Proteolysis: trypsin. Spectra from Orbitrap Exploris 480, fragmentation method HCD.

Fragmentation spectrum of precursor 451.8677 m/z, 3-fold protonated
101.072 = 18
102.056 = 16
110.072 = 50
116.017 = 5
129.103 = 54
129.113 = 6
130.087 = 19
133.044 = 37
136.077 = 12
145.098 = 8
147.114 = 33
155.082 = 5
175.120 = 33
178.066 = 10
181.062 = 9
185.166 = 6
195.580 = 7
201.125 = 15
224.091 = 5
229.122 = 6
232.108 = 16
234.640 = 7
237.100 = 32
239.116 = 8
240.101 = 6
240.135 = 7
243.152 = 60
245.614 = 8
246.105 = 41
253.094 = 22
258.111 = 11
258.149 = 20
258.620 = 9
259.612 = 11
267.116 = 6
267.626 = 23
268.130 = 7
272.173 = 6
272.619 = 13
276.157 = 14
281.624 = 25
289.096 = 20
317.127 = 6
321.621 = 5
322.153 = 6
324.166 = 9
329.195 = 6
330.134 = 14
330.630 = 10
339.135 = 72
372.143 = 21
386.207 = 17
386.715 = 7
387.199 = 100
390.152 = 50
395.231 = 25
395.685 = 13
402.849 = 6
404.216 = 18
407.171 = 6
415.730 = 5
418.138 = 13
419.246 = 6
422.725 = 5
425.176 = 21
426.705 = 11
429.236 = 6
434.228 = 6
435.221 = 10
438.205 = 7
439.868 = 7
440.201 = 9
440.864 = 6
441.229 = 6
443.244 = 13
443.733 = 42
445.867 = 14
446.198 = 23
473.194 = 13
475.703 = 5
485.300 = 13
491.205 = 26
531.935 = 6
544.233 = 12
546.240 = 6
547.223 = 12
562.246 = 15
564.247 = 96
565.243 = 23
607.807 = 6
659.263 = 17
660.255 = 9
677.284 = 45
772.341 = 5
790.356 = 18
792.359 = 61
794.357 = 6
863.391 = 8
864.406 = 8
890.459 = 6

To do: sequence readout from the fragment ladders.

Converting the precursor at m/z 451.8677 (3+) to neutral mass gives 1352.581 Da.

Series: y; read from: C-terminus; start: water plus a proton (19.018):
y1 147.114: +128.096 = K
y2 276.157: +129.043 = E
y3 404.216: +128.059 = Q
y4 564.247: +160.031 = C(+57.02)
y6 792.359: +228.112 = a gap consistent with D + L/I, or E + V, or M + P
y7 863.391: +71.032 = A
Final y -> MH+: 490.20 = a gap, left open

b-ion series, N-terminus onward, starting at 1.007 (a proton):
b2 253.094: +252.087 = a gap consistent with D + H
b3 390.152: +137.058 = H
b4 491.205: +101.053 = T
b5 562.246: +71.041 = A
b7 790.356: +228.110 = a gap consistent with D + L/I, or E + V, or M + P

Putting the steps together: {252.087}HTA{228.110}C[Carbamidomethyl]QEK. This is not a full sequence.

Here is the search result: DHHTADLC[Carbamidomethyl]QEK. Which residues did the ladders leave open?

252.087: DH, 252.086 by calculation
228.110: DL, 228.111 by calculation
Calculated mass 1352.578 Da; observed 1352.581 Da.

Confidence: confident, 99%
Peak annotations:
ion	m/z
imm(Q)	101.07
imm(E)	102.06
imm(H)	110.07
y(1)-H2O	129.10
y(1)-NH3	130.09
imm(C(cam))	133.04
y(1)	147.11
b(3) 2+	195.58
internal DL-CO	201.13
internal DL	229.12
b(4)-H2O 2+	237.10
internal HT	239.12
internal QE-H2O	240.10
b(4) 2+	246.11
b(2)	253.09
internal QE	258.11
y(2)-H2O	258.15
b(5)-H2O 2+	272.62
y(2)	276.16
b(5) 2+	281.62
internal C[Carbamidomethyl]Q	289.10
y(8) 3+	322.15
b(6)-H2O 2+	330.13
b(6) 2+	339.14
b(3)-H2O	372.14
y(3)-H2O	386.21
b(3)	390.15
y(3)	404.22
internal C[Carbamidomethyl]QE	418.14
precursor-H2O 3+	445.87
precursor-NH3 3+	446.20
b(4)-H2O	473.19
b(4)	491.21
b(5)-H2O	544.23
y(4)-H2O	546.24
y(4)-NH3	547.22
b(5)	562.25
y(4)	564.25
b(6)-H2O	659.26
b(7)-H2O	772.34
b(7)	790.36
y(6)	792.36
y(7)	863.39